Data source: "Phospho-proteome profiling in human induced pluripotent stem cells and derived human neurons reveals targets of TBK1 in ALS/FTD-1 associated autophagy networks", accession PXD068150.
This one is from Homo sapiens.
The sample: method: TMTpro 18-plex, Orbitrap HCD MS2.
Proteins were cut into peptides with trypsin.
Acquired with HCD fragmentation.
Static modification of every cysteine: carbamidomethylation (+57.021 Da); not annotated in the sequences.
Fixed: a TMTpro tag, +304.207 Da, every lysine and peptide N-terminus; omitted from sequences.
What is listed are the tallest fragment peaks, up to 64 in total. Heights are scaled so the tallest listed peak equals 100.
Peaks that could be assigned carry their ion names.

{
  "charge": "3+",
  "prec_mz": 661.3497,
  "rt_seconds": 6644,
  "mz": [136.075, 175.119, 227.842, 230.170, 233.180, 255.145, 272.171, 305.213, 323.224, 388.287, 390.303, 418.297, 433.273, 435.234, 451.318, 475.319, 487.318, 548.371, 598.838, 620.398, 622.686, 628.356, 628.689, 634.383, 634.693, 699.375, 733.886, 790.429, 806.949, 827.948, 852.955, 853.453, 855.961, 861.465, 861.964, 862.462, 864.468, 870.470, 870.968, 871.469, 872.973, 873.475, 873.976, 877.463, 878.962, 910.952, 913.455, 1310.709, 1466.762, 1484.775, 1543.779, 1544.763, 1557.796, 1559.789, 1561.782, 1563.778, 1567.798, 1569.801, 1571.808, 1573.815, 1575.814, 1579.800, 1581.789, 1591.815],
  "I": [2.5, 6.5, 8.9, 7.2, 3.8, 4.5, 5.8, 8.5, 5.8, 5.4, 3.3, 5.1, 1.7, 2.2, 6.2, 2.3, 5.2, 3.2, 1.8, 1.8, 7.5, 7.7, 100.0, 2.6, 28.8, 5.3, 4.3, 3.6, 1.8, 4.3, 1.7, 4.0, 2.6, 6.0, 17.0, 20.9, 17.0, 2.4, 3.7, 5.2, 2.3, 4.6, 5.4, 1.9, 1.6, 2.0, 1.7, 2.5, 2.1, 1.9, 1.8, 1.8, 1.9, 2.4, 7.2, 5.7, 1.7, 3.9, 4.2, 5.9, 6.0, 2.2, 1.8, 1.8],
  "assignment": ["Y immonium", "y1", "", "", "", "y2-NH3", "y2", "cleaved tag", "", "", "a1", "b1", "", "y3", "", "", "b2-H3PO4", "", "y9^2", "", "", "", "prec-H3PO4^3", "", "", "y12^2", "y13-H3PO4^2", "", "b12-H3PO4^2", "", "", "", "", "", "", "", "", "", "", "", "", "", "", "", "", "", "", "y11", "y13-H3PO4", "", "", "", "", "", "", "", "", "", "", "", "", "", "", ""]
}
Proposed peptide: LS(+79.97)SGGGGGGTKYPR (0.95)
Error: -0.3 ppm
Share of listed intensity explained: 39%
Protein: Serine/threonine-protein kinase SMG1 (SMG1, Q96Q15)
Measured neutral mass: 1981.027 Da